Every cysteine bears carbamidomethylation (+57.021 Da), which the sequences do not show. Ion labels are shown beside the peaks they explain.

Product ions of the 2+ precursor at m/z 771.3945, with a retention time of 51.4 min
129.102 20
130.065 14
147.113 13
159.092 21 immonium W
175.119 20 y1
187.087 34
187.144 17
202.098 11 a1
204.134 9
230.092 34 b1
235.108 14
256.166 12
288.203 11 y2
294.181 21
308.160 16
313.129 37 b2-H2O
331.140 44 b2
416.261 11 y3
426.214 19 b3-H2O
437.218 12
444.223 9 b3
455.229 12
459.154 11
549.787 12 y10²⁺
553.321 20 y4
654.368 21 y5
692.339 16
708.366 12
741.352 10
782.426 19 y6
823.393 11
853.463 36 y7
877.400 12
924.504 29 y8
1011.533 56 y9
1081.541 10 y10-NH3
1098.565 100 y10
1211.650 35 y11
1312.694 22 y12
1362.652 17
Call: [+43.0058]-WTLSSAAQTHQLR - very strong, 99%
Molecular formula: C66H104N22O21
Calculated mass: 1540.7746 Da
Precursor error: -0.1 ppm
Backbone bonds with an ion: 12 of 12
Source protein: GEM-interacting protein (GMIP, Q9P107)
Protein positions: 485-497
Organism: Homo sapiens

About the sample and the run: The sample was prepared from Homo sapiens. Enzymatic digestion was performed using trypsin. Fragmentation used: HCD.